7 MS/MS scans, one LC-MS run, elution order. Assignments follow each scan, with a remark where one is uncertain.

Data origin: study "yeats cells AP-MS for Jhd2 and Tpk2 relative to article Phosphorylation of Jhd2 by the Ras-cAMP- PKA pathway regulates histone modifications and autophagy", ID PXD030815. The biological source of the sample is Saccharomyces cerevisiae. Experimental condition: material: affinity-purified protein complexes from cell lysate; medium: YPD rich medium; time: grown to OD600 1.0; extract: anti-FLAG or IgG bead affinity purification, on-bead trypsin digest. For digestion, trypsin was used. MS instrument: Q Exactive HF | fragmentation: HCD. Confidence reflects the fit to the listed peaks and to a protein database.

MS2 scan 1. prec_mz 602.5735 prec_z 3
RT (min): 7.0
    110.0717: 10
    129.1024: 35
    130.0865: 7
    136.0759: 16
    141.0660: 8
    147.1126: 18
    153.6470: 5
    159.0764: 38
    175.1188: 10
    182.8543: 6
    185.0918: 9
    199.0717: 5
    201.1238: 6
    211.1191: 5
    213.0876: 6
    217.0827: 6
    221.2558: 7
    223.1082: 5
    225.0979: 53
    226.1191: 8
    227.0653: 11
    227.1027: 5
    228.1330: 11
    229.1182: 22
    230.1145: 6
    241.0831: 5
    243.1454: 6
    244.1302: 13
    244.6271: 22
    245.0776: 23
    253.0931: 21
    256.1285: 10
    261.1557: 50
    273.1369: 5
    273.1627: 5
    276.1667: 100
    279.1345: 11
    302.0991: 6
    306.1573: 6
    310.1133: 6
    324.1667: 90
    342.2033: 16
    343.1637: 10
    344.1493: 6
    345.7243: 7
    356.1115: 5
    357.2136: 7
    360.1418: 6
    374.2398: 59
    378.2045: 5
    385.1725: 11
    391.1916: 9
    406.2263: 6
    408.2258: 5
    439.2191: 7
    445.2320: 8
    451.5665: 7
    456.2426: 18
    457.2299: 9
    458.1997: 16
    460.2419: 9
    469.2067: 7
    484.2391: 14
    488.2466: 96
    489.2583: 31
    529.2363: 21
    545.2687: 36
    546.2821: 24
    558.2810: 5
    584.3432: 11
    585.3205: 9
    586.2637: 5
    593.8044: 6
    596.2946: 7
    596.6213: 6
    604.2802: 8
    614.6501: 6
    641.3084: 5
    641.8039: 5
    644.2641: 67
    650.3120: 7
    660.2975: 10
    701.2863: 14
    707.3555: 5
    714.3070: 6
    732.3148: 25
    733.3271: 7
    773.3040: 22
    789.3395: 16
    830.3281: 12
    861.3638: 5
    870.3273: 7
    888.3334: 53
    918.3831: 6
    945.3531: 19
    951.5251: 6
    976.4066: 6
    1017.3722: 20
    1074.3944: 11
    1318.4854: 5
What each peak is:
175.12,y1
276.17,y2
391.19,y3
488.25,y4
244.63,y4^2
732.31,y6
918.38,y7
458.20,b4
529.24,b5
644.26,b6
773.30,b7
888.33,b8
1074.39,b9
714.31,y6-H2O
211.12,b2-NH3
870.33,b8-H2O
302.10,internal-DDA
Top hit: ARDDADEDE[+57.0215]EDPDTR
Posterior probability: 0.25
Close rivals: ARDDADEDEED[+57.0215]PDTR, probability 0.25; ARDDADE[+57.0215]DEEDPDTR, probability 0.10; ARDDADEDEE[+57.0215]DPDTR, probability 0.05
The site of the modification is ambiguous.
Observed mass: 1804.699 Da

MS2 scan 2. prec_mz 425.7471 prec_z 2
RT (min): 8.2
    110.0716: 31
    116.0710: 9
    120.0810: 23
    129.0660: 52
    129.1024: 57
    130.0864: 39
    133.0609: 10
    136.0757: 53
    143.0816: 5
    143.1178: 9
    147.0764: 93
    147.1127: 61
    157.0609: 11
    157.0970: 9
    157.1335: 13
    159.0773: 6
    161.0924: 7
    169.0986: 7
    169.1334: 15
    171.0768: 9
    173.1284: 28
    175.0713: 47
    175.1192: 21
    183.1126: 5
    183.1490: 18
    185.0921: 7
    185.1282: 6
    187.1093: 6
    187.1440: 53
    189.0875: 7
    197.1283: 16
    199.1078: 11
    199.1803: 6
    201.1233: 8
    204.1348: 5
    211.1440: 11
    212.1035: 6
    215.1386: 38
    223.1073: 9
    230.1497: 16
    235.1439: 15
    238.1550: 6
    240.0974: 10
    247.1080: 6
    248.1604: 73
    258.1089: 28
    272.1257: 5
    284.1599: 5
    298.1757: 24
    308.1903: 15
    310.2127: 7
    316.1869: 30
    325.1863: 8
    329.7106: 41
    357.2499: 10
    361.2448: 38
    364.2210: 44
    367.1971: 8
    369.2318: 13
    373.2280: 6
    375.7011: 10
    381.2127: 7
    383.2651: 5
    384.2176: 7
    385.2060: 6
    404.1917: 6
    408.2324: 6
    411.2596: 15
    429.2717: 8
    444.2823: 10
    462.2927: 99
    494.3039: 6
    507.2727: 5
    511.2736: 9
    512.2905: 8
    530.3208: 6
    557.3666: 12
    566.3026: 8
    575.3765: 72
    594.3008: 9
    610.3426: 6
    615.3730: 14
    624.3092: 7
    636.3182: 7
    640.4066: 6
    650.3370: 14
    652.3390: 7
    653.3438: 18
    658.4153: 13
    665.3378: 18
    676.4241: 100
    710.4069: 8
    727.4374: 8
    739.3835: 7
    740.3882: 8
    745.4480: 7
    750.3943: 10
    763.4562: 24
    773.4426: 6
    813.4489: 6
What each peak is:
147.11,y1
248.16,y2
361.24,y3
462.29,y4
575.38,y5
676.42,y6
763.46,y7
175.07,b2
129.10,y1-H2O
130.09,y1-NH3
230.15,y2-H2O
444.28,y4-H2O
557.37,y5-H2O
658.42,y6-H2O
329.71,y6-H2O^2
745.45,y7-H2O
373.23,y7-H2O^2
157.06,b2-H2O
258.11,b3-H2O
147.08,a2
161.09,internal-ST-CO
171.08,internal-ST-H2O
187.14,internal-TL-CO
189.09,internal-ST
197.13,internal-TL-H2O
215.14,internal-TL
298.18,internal-TLT-H2O
316.19,internal-TLT
429.27,internal-TLTL
Top hit: SSTLTLTK
Posterior probability: 0.99
Mods: none
Mass error: -1.3 ppm
Observed mass: 849.480 Da

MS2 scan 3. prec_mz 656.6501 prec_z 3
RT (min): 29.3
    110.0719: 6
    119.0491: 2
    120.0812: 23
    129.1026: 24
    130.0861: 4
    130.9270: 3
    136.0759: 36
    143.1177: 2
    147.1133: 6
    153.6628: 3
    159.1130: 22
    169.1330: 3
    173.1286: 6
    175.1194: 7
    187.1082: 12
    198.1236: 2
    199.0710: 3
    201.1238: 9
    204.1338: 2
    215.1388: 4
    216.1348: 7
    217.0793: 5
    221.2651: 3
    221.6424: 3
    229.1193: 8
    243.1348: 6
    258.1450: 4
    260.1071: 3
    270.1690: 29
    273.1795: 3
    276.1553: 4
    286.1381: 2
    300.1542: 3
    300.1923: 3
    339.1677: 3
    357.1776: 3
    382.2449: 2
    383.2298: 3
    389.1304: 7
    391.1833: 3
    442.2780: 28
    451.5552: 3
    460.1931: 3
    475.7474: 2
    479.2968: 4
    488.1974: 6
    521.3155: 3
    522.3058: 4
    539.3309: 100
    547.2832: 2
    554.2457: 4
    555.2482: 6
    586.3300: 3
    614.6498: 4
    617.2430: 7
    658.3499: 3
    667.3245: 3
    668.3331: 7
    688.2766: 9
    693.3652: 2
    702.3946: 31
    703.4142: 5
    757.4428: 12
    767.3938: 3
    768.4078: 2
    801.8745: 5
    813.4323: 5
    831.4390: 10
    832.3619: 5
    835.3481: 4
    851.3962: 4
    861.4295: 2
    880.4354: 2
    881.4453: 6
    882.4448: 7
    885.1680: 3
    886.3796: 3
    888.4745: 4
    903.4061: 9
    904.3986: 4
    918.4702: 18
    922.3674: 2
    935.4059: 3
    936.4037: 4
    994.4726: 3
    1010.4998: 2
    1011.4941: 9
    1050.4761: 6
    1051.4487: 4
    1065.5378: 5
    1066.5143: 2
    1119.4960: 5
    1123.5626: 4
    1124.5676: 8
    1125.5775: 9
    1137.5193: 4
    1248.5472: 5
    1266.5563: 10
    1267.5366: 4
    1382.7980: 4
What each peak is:
175.12,y1
442.28,y4
221.64,y4^2
539.33,y5
270.17,y5^2
702.39,y6
831.44,y7
918.47,y8
1065.54,y9
216.13,b2
903.41,b8
1050.48,b9
1137.52,b10
1266.56,b11
522.31,y5-NH3
813.43,y7-H2O
198.12,b2-H2O
886.38,b8-NH3
1119.50,b10-H2O
1248.55,b11-H2O
201.12,internal-VE-CO
229.12,internal-VE
260.11,internal-C[+57.0215]V
300.15,internal-VEA
389.13,internal-PMC[+57.0215]
488.20,internal-PMC[+57.0215]V
617.24,internal-PMC[+57.0215]VE
688.28,internal-PMC[+57.0215]VEA
120.08,imm F
136.08,imm Y
Top hit: SKPMC[+57.0215]VEAFSEYPPLGR
Posterior probability: 0.98
Mods: carbamidomethylation on C5
Mass error: +0.2 ppm
Organism: Saccharomyces cerevisiae
Observed mass: 1966.928 Da

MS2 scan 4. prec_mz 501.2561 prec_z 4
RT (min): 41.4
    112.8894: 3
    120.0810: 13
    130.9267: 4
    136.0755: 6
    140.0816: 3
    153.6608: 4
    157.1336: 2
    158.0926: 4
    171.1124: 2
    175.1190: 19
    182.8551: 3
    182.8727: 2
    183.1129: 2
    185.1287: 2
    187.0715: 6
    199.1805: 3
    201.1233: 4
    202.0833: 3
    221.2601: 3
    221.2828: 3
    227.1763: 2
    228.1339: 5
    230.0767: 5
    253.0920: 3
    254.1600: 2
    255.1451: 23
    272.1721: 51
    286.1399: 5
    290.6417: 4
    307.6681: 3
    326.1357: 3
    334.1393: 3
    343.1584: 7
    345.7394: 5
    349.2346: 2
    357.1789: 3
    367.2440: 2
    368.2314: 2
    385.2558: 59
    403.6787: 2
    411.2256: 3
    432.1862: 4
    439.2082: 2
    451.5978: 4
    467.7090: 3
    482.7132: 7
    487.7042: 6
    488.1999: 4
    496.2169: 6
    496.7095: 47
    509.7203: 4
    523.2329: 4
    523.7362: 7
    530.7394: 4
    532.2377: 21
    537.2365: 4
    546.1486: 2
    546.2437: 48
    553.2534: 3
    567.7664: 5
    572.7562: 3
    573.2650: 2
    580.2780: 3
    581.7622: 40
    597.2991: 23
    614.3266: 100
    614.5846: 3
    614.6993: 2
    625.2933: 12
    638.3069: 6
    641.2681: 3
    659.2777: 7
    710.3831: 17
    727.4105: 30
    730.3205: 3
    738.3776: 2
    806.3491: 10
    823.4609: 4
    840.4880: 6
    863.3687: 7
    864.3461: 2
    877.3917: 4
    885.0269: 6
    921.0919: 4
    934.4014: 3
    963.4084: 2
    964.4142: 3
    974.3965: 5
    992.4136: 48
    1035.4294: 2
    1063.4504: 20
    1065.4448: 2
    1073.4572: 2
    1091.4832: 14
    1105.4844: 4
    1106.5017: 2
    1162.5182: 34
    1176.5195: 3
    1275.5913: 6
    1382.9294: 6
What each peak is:
175.12,y1
272.17,y2
385.26,y3
614.33,y5
307.67,y5^2
727.41,y6
840.49,y7
496.22,b4
659.28,b5
806.35,b6
403.68,b6^2
863.37,b7
432.19,b7^2
992.41,b8
496.71,b8^2
1091.48,b9
546.24,b9^2
1162.52,b10
581.76,b10^2
1275.59,b11
638.31,b11^2
158.09,y1-NH3
254.16,y2-H2O
255.15,y2-NH3
367.24,y3-H2O
368.23,y3-NH3
597.30,y5-NH3
710.38,y6-NH3
823.46,y7-NH3
641.27,b5-H2O
974.40,b8-H2O
487.70,b8-H2O^2
488.20,b8-NH3^2
537.24,b9-H2O^2
572.76,b10-H2O^2
964.41,a8
157.13,internal-AL-CO
171.11,internal-VA
185.13,internal-AL
187.07,internal-GE
199.18,internal-LL-CO
202.08,internal-ND-CO
227.18,internal-LL
228.13,internal-LN
230.08,internal-ND
253.09,internal-DH
286.14,internal-GEV
334.14,internal-FGE
357.18,internal-GEVA
120.08,imm F
136.08,imm Y
Top hit: KDHDYFGEVALLNDLPR
Posterior probability: 0.99
Mods: none
Mass error: -0.1 ppm
Organism: Saccharomyces cerevisiae
Observed mass: 2000.995 Da

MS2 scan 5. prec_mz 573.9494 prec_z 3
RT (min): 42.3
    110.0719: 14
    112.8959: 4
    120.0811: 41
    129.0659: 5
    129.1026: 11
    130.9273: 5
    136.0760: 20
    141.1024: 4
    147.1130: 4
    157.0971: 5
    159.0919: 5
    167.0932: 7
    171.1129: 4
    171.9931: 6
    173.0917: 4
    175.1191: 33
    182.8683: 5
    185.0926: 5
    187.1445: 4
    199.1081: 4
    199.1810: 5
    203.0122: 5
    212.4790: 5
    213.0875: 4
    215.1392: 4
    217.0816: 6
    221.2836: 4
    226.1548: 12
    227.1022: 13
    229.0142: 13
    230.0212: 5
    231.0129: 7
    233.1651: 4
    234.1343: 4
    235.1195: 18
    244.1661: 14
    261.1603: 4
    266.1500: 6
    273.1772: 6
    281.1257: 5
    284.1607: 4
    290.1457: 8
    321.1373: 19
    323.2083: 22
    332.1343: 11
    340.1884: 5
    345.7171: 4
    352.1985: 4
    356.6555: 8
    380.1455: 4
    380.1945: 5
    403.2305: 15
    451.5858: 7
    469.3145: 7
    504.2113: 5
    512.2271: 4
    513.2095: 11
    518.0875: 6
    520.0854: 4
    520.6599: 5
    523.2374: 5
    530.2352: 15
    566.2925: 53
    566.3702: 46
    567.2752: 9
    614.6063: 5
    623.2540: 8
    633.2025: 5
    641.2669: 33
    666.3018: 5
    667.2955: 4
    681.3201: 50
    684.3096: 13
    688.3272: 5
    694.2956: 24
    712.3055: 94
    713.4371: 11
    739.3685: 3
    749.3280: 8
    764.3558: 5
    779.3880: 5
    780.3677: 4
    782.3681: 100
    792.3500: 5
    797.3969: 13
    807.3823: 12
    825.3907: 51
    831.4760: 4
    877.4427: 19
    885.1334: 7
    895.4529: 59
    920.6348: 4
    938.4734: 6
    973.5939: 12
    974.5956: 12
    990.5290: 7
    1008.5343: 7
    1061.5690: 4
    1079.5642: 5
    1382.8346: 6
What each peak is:
175.12,y1
290.15,y2
403.23,y3
566.29,y4
681.32,y5
782.37,y6
895.45,y7
1008.53,y8
1079.56,y9
235.12,b2
513.21,b4
641.27,b5
321.14,b5^2
712.31,b6
356.66,b6^2
825.39,b7
938.47,b8
764.36,y6-H2O
877.44,y7-H2O
990.53,y8-H2O
1061.57,y9-H2O
332.13,b3-H2O
623.25,b5-H2O
694.30,b6-H2O
807.38,b7-H2O
684.31,a6
797.40,a7
185.09,internal-PD-CO
187.14,internal-LT-CO
213.09,internal-PD
215.14,internal-LT
217.08,internal-TD
380.15,internal-TDY
504.21,internal-PDYQ
688.33,internal-PDYQAL
110.07,imm H
136.08,imm Y
Top hit: HPDYQALLTDYLDR
Posterior probability: 0.99
Mods: none
Mass error: -0.0 ppm
Organism: Saccharomyces cerevisiae
Observed mass: 1718.826 Da

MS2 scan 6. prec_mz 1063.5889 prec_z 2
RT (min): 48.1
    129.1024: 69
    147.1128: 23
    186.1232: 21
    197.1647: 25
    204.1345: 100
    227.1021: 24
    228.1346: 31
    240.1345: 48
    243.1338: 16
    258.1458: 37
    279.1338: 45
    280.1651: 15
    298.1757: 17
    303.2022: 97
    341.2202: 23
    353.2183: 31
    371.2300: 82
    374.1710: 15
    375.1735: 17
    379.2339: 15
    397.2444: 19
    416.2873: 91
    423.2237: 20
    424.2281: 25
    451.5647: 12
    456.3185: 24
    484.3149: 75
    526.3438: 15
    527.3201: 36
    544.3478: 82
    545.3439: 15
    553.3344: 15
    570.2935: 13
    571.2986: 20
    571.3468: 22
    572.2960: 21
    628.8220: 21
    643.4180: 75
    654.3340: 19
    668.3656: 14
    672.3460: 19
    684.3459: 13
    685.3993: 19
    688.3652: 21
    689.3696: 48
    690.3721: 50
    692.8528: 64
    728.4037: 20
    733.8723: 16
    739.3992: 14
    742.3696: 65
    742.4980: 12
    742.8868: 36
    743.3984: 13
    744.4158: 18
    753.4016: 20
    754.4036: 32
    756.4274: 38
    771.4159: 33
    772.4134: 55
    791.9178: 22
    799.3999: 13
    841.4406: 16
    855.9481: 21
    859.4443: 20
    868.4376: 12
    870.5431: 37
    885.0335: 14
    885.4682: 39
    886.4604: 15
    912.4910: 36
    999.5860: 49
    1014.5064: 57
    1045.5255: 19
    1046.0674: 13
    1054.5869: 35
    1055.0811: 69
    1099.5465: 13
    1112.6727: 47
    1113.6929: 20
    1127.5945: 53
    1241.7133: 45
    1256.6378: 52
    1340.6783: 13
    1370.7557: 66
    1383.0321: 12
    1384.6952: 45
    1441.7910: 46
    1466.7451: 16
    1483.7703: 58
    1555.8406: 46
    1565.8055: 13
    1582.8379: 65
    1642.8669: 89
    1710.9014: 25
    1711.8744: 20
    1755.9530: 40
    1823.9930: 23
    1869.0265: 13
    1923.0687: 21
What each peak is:
147.11,y1
204.13,y2
303.20,y3
416.29,y4
544.35,y5
643.42,y6
870.54,y8
999.59,y9
1112.67,y10
1241.71,y11
1370.76,y12
1441.79,y13
1555.84,y14
1642.87,y15
1755.95,y16
1869.03,y17
258.15,b2
371.23,b3
484.31,b4
571.35,b5
756.43,b7
885.47,b8
1014.51,b9
1127.59,b10
1256.64,b11
628.82,b11^2
1384.70,b12
692.85,b12^2
1483.77,b13
1582.84,b14
791.92,b14^2
1710.90,b15
855.95,b15^2
1823.99,b16
912.49,b16^2
1923.07,b17
129.10,y1-H2O
186.12,y2-H2O
527.32,y5-NH3
240.13,b2-H2O
353.22,b3-H2O
553.33,b5-H2O
668.37,b6-NH3
739.40,b7-NH3
868.44,b8-NH3
684.35,b12-NH3^2
1466.75,b13-NH3
733.87,b13-NH3^2
1565.81,b14-NH3
456.32,a4
1054.59,p-H2O^2
1055.08,p-NH3^2
228.13,internal-QV
243.13,internal-EI
341.22,internal-VQL
Top hit: KEILSNAEELEQVVQLVGK
Posterior probability: 0.99
Mods: none
Mass error: +0.1 ppm
Organism: Saccharomyces cerevisiae
Observed mass: 2125.163 Da

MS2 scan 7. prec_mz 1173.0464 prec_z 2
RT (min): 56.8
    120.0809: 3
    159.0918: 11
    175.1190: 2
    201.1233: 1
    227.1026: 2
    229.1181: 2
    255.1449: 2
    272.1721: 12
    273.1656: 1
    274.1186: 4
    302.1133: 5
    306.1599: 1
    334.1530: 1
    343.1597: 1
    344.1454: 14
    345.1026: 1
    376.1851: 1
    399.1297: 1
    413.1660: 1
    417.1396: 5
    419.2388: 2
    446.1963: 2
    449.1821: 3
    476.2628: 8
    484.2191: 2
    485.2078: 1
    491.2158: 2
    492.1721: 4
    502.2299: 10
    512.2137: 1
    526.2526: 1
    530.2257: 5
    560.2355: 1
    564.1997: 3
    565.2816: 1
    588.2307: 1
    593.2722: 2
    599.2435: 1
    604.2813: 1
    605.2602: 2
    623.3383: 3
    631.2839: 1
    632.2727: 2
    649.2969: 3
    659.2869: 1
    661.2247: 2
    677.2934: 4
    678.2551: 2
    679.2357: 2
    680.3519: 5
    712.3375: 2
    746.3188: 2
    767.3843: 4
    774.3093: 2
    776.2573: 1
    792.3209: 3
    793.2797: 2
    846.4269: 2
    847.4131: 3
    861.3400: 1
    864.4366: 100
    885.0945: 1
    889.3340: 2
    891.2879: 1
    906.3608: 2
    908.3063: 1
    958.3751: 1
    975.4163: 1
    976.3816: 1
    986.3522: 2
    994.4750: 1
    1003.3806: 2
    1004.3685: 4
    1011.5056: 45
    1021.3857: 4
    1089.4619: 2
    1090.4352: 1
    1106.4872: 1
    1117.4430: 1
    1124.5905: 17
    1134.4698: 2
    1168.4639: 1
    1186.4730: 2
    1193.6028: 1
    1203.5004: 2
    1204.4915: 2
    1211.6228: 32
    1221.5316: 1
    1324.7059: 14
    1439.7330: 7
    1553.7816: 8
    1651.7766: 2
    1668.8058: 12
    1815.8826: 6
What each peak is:
175.12,y1
272.17,y2
419.24,y3
476.26,y4
680.35,y6
767.38,y7
864.44,y8
1011.51,y9
1124.59,y10
1211.62,y11
1324.71,y12
1439.73,y13
1553.78,y14
1668.81,y15
1815.88,y16
229.12,b2
344.15,b3
530.23,b4
677.29,b5
792.32,b6
906.36,b7
1021.39,b8
1134.47,b9
255.14,y2-NH3
846.43,y8-H2O
847.41,y8-NH3
994.48,y9-NH3
1193.60,y11-H2O
1651.78,y15-NH3
512.21,b4-H2O
659.29,b5-H2O
774.31,b6-H2O
889.33,b7-NH3
1003.38,b8-H2O
1004.37,b8-NH3
1117.44,b9-NH3
1203.50,b10-H2O
1204.49,b10-NH3
201.12,a2
502.23,a4
649.30,a5
1106.49,a9
274.12,internal-DW-CO
302.11,internal-DW
306.16,internal-WF-CO
334.15,internal-WF
343.16,internal-NDL
345.10,internal-DND
417.14,internal-DDW
449.18,internal-DWF
492.17,internal-FDND
593.27,internal-PSGFGF
120.08,imm F
159.09,imm W
Top hit: LDDWFDNDLSLFPSGFGFPR
Posterior probability: 0.99
Mods: none
Mass error: -0.8 ppm
Organism: Saccharomyces cerevisiae
Observed mass: 2344.078 Da